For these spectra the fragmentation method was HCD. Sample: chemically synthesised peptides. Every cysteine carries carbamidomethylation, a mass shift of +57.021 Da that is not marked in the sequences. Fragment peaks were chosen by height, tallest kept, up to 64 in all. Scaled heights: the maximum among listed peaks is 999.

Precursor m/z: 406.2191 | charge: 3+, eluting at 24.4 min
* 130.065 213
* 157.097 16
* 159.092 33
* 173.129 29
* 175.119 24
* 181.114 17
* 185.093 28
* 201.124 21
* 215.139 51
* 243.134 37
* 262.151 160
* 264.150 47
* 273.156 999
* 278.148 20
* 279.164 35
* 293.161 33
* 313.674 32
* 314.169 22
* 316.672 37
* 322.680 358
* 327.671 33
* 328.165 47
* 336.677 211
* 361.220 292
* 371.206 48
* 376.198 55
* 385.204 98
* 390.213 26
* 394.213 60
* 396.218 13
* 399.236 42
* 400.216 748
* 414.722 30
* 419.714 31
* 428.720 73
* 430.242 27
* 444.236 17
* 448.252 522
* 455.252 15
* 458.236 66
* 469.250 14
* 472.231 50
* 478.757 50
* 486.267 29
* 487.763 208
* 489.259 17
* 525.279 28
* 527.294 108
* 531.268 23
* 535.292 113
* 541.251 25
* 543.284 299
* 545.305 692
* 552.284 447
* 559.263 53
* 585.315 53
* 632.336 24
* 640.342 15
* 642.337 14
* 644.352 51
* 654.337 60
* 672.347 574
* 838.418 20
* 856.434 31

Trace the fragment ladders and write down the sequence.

The precursor is at m/z 406.2191, its charge is 3+, and its neutral mass is 1215.635 Da.

y ions in order from the C-terminus, measured from water plus a proton (19.018):
y1 175.119: +156.101 = R
y2 262.151: +87.032 = S
y3 361.220: +99.069 = V
y4 448.252: +87.032 = S
y5 545.305: +97.053 = P
y6 632.336: +87.031 = S
Intact peptide (MH+) less the final y ion: 584.31 = unidentified residues

b fragments, read from the N-terminus, starting with one proton (1.007):
b2 243.134: +242.127 = a gap consistent with E + L/I, or K + N
b3 399.236: +156.102 = R
b4 585.315: +186.079 = W
b5 672.347: +87.032 = S
b7 856.434: +184.087 = a gap consistent with P + S
Taking water and the last b ion from MH+ leaves 342.20 = a gap consistent with R + W

These steps get as far as [242.127 Da]RWSPSVSR, leaving the gaps open.

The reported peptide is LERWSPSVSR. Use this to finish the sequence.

The gap of 242.127 is LE, calculated 242.127.
The whole peptide comes to 1215.636 Da, against 1215.635 measured.

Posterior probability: 99%
Peak assignments:
273.156,y5++
400.216,precursor-H2O+++
545.305,y5+
672.347,b5+
448.252,y4+
552.284,y9++
543.284,y9-H2O++
361.220,y3+
336.677,b5++
487.763,y8++
262.151,y2+
527.294,y5-H2O+
385.204,b6++
428.720,b7++
654.337,b5-H2O+
376.198,b6-H2O++
585.315,b4+
559.263,internal ERWS
215.139,a2+
644.352,a5+
472.231,internal ERW
478.757,y8-H2O++
328.165,b5-NH3++
264.150,y5-H2O++
399.236,b3+
316.672,y6++
243.134,b2+
327.671,b5-H2O++
159.092,imm(W)
293.161,b4++
419.714,b7-H2O++
856.434,b7+
185.093,internal SP
430.242,y4-H2O+
175.119,y1+
632.336,y6+
838.418,b7-H2O+
181.114,y3++
157.097,internal SP-CO
469.250,b8-H2O++